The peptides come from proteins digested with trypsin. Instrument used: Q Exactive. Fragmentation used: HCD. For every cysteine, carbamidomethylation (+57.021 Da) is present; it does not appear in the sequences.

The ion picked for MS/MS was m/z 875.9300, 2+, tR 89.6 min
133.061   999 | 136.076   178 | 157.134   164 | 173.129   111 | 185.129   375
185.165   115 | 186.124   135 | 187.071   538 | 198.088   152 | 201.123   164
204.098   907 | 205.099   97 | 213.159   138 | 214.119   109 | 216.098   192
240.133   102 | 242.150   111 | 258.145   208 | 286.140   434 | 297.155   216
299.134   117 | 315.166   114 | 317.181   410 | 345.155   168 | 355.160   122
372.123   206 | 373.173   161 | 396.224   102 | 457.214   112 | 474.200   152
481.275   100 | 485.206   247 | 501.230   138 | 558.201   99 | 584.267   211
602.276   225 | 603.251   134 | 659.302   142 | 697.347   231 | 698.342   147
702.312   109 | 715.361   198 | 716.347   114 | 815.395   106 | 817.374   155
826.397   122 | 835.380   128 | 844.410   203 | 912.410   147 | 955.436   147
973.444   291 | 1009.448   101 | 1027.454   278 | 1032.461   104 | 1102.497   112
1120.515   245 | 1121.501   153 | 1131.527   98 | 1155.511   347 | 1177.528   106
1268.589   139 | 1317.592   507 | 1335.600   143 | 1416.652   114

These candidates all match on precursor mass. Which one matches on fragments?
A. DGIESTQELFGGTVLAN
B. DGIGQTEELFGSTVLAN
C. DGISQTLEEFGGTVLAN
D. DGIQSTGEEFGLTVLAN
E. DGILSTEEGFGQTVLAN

C

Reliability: 99%
Annotated peaks: 133.061 (y1); 204.098 (y2); 187.071 (y2-17); 1317.592 (b13-18); 286.140 (b3); 317.181 (y3); 185.129 (int LA); 973.444 (b9); 1120.515 (b10); 697.347 (b7-18); 602.276 (b6); 584.267 (b6-18); 258.145 (a3); 844.410 (b8); 715.361 (b7); 216.098 (int SQ); 157.134 (int LA-28); 201.123 (int IS); 373.173 (b4); 198.088 (int SQ-18); 698.342 (b7-17); 955.436 (b9-18); 1335.600 (b13); 501.230 (b5); 213.159 (int VL); 826.397 (b8-18); 355.160 (b4-18); 185.165 (int VL-28); 315.166 (int GGTV); 1416.652 (b14-18); 1102.497 (b10-18); 173.129 (int IS-28); 1177.528 (b11); 205.099 (int FG)